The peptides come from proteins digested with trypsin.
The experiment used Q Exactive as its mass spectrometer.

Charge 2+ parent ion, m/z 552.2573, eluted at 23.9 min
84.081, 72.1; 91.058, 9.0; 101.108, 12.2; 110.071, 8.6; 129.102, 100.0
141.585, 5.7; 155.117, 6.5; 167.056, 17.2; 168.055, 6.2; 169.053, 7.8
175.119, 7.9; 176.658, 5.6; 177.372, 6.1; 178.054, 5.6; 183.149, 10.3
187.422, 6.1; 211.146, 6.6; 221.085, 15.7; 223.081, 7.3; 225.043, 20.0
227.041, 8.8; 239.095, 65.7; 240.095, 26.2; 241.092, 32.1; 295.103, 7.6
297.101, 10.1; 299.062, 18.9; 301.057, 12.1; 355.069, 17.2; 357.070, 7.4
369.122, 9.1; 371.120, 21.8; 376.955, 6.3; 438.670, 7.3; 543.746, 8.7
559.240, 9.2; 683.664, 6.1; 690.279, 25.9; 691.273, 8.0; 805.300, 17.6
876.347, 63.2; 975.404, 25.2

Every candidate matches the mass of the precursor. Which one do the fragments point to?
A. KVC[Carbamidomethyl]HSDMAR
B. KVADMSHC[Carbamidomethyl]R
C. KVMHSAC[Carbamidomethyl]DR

B, i.e. KVADMSHC[Carbamidomethyl]R.

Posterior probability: 0.99
Marked peaks:
- 84.081: immonium K-NH3
- 101.108: a(1)
- 110.071: immonium H
- 175.119: y(1)
- 211.146: b(2)-NH3
- 438.670: y(7)^2
- 543.746: p-NH3^2
- 559.240: y(4)
- 690.279: y(5)
- 805.300: y(6)
- 876.347: y(7)
- 975.404: y(8)